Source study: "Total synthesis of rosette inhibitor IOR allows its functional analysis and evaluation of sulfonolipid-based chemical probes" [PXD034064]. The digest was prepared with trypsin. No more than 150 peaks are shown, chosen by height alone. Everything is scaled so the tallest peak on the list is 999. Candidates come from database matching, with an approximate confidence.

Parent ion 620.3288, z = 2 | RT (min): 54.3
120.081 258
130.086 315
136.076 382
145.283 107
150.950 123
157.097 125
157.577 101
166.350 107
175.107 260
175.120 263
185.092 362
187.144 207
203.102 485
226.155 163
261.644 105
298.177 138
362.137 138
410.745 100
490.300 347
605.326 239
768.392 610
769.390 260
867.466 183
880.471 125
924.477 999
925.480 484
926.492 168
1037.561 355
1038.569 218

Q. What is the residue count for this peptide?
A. The peptide is 11 residues long.

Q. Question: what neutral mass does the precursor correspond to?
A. By the relation M = (m/z − 1.00728) × 2, M is 1238.643 Da.

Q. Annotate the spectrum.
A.
  175.120 y1
  490.300 y4
  605.326 y5
  768.392 y6
  867.466 y7
  924.477 y8
  1037.561 y9
  203.102 b2
  185.092 b2-H2O
  298.177 b3-H2O
  175.107 a2
  157.097 internal-GV
  136.076 immonium Y
  769.390 y6 isotope
  925.480 y8 isotope
  1038.569 y9 isotope

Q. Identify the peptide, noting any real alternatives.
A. TTIGVYDTITR (prob. 90%)

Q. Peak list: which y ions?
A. y1, y4, y5, y6, y7, y8 and y9.

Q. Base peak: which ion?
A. The peak at m/z 924.477 belongs to y8, i.e. the last 8 residues (GVYDTITR), charge 1+.